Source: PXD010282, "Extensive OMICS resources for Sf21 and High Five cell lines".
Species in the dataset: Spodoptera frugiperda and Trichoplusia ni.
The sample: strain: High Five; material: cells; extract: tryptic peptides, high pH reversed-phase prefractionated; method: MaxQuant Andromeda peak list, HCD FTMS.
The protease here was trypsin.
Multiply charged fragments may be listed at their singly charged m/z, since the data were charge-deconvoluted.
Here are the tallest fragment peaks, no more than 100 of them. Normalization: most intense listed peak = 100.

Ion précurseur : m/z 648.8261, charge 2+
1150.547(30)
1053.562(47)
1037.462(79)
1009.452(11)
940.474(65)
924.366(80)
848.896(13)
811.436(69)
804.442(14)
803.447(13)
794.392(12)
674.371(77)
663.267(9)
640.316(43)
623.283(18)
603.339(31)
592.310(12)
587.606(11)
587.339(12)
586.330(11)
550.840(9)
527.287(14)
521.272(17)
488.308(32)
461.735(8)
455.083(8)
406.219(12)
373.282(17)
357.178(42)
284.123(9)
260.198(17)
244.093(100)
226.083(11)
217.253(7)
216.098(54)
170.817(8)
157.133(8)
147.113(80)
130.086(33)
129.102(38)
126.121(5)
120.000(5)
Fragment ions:
147.113  y1
260.198  y2
373.282  y3
488.308  y4
603.339  y5
674.371  y6
811.436  y7
406.219  y7^2
940.474  y8
1053.562  y9
527.287  y9^2
244.093  b2
357.178  b3
623.283  b5
924.366  b8
1037.462  b9
1150.547  b10
129.102  y1-H2O
130.086  y1-NH3
794.392  y7-NH3
461.735  y8-H2O^2
226.083  b2-H2O
216.098  a2
640.316  precursor-NH3^2
Assignment: NELEHAN(+0.98)DLLK (confidence 0.99)
Molecular formula: C55H89N15O21
Error: +1.5 ppm
Share of listed intensity explained: 85%
Residues the ladder does not order: N1-E2